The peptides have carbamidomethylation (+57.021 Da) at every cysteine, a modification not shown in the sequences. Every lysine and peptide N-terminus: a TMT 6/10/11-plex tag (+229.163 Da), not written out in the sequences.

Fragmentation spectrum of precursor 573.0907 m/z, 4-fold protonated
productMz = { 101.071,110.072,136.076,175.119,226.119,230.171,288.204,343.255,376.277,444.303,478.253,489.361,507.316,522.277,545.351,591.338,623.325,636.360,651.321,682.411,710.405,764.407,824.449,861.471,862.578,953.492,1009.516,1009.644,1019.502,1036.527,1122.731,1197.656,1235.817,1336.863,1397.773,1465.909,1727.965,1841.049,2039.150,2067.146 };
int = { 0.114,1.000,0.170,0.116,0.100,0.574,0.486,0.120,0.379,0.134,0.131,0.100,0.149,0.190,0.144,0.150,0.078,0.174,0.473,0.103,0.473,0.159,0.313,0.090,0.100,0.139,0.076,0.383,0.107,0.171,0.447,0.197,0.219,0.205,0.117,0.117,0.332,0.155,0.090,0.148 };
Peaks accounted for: 110.072 -> imm. H, 230.171 -> intact tag, 710.405 -> b4, 1122.731 -> y5, 1009.644 -> y4, 376.277 -> y1, 824.449 -> b5, 1235.817 -> y6, 1336.863 -> y7, 1036.527 -> b7-H2O, 545.351 -> a3, 953.492 -> b6, 444.303 -> b2, 343.255 -> b1, 1465.909 -> y8, 682.411 -> a4, 862.578 -> y3
Assignment: LTEHNETILFKEK (confidence 0.99)
Chemical formula: C96[13C]12H176N21[15N]3O29; Mass error: -0.5 ppm; Protein match: Supervillin (SVIL, O95425); Position in protein: 1666-1678; Order not fixed by the main ion series: E3-H4, K11-E12

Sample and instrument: Sample organism: Homo sapiens. Recorded for this sample: strain: iPSC line with NKX2-1 GFP and SFTPC tdTomato reporters; material: iPSC-derived alveolar epithelial type 2 cells; genotype: doxycycline-inducible KRAS G12D in AAVS1; extract: whole proteome; tmt mix: doxycycline vs vehicle. The peptides result from digestion with trypsin. These spectra were measured on Q Exactive HF-X. Peaks come from MaxQuant's processed lists, in which most multiply charged fragments are given as 1+.